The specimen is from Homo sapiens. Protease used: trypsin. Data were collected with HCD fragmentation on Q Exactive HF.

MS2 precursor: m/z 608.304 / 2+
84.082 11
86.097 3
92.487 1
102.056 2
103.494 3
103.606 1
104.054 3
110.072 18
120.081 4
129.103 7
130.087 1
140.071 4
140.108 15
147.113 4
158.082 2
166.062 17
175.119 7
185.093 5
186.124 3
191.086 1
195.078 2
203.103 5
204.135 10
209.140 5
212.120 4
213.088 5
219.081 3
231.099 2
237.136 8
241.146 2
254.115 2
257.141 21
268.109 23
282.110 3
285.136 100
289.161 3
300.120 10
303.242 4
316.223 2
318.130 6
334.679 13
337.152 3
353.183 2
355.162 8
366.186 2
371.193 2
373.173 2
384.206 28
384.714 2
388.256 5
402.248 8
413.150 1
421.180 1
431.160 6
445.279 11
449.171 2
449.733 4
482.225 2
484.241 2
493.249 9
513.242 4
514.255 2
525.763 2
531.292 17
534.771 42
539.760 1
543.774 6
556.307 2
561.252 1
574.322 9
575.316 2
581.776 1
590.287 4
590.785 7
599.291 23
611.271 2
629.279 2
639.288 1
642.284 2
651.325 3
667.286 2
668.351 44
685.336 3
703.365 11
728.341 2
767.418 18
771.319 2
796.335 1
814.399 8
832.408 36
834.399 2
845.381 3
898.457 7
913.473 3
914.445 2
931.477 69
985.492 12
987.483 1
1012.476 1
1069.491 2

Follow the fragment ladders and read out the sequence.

The precursor has m/z 608.304 and charge 2+, which gives a neutral mass of 1214.593 Da.

y ladder from the C-terminus, baseline water + proton = 19.018:
y1 147.113: +128.095 = K
y2 204.135: +57.022 = G
y 388.256: +184.121 = a gap (could be A + L/I, in either order)
y 445.279: +57.023 = G
y 574.322: +129.043 = E
y 703.365: +129.043 = E
y 832.408: +129.043 = E
y 931.477: +99.069 = V
MH+ minus the last y ion: 284.12 = a gap (could be F + H, in either order)

Reading from the N-terminal end, the b series starts at a proton (1.007):
b2 285.136: +284.129 = a gap (could be F + H, in either order)
b3 384.206: +99.070 = V
b4 513.242: +129.036 = E
b5 642.284: +129.042 = E
b 1012.476: +370.192 = a gap, not read here
b 1069.491: +57.015 = G
(MH+ - H2O) less the final b ion: 128.10 = K

So far the sequence reads [gap 284.129]VEEEG[gap 184.121]GK, with masses in place of the unread parts.

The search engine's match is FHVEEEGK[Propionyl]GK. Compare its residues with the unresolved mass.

284.129: FH, 284.127 by calculation
184.121: K[Propionyl], 184.121 by calculation
Whole peptide: calculated 1214.593 Da, measured 1214.593.

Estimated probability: 90%
Assignments:
ion	m/z
y1	147.113
y2	204.135
y3	388.256
y4	445.279
y5	574.322
y6	703.365
y7	832.408
y8	931.477
y9++	534.771
b2	285.136
b3	384.206
b4	513.242
b5	642.284
b8	1012.476
b9	1069.491
y1-H2O	129.103
y1-NH3	130.087
y2-H2O	186.124
y5-H2O	556.307
y7-H2O	814.399
y8-H2O	913.473
y8-NH3	914.445
y9-H2O++	525.763
a2	257.141
HV-CO internal	209.140
HV internal	237.136
EGK[Propionyl]-H2O internal	353.183
EGK[Propionyl] internal	371.193
immonium K-NH3	84.082
immonium E	102.056
immonium H	110.072
immonium F	120.081